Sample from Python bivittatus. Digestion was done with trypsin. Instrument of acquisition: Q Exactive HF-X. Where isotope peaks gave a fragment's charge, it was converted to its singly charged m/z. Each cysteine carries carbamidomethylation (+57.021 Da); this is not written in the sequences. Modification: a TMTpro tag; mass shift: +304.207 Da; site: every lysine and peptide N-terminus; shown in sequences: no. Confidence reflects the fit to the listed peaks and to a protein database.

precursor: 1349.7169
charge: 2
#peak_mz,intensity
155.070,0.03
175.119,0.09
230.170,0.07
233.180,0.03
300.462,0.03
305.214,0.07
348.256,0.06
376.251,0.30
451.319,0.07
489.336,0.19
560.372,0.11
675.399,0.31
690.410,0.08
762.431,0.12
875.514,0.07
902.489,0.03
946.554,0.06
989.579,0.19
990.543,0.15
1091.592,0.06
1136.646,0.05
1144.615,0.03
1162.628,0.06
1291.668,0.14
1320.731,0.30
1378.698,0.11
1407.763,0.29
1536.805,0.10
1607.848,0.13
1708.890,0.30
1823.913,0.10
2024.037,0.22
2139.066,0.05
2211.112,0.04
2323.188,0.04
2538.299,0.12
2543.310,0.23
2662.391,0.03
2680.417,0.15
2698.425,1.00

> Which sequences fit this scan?
ALADSLDTAESPSFPYLNTLLR (firm, 99%)

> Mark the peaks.
y1 = 175.12, intact tag = 305.21, a1 = 348.26, b1 = 376.25, b2 = 489.34, b3 = 560.37, b4 = 675.40, b5 = 762.43, b6 = 875.51, y8 = 989.58, b7 = 990.54, b8 = 1091.59, y9 = 1136.65, b9-H2O = 1144.62, b9 = 1162.63, b10 = 1291.67, y11 = 1320.73, b11 = 1378.70, y12 = 1407.76, y13 = 1536.81, y14 = 1607.85, y15 = 1708.89, y16 = 1823.91, y18 = 2024.04, y19 = 2139.07, y21 = 2323.19, parent = 2698.43

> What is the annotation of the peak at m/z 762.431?
The identity of the m/z 762.431 peak is b5: the first 5 residues (ALADS), charge 1+.

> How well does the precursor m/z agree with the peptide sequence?
The m/z calculates to 1349.7166, so the error is +0.2 ppm.

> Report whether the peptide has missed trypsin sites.
No missed cleavages.